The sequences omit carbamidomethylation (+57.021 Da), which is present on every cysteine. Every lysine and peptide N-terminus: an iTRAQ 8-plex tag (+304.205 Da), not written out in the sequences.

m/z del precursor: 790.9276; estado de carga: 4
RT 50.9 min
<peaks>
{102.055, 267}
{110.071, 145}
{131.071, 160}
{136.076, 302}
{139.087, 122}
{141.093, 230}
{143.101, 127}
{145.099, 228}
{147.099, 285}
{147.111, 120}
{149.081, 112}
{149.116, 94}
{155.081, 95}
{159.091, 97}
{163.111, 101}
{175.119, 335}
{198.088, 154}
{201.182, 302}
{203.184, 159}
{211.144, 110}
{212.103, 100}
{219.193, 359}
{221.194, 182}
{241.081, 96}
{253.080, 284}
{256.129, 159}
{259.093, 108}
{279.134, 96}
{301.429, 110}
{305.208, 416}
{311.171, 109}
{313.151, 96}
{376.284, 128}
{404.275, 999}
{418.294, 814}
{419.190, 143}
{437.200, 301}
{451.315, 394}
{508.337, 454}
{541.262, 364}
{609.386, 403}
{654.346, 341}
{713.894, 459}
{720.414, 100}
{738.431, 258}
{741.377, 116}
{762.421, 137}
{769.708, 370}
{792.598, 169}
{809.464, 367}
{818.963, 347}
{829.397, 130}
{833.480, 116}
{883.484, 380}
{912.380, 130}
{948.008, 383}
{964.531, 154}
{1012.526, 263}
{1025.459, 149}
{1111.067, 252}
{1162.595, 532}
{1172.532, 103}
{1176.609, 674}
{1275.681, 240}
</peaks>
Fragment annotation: imm(E) at 102.055, imm(H) at 110.071, b1 at 418.294, y1 at 451.315, y2 at 508.337, y3 at 609.386, b10²⁺ at 713.894, y4-H2O at 720.414, y4 at 738.431, b11²⁺ at 762.421, y5 at 809.464, b12²⁺ at 818.963, b13²⁺ at 883.484, b14²⁺ at 948.008, b15²⁺ at 1012.526, b17-H2O²⁺ at 1111.067, b18²⁺ at 1176.609
Proposed peptide: INITSVLHDEPLEEEQSLAETGK (high)
PTMs: only the fixed ones
Molecular formula: C123[13C]14H226N34[15N]2O48
Theoretical neutral mass: 3159.6761 Da
Explained intensity: 39%
Bonds covered: 12 of 22
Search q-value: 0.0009
Source protein: Lon protease homolog, mitochondrial (C7M84_011151, A0A3R7QKR6)
Measured neutral mass: 3159.681 Da
Order taken from the database: N2-E10, Q16-L18

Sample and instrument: This one is from Penaeus vannamei. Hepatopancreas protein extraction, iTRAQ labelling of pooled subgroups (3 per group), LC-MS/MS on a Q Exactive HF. Recorded for this sample: material: hepatopancreas; treatment: white spot syndrome virus infection; time: 12 h post infection. Digestion was done with trypsin. The peptides were measured on Q Exactive HF.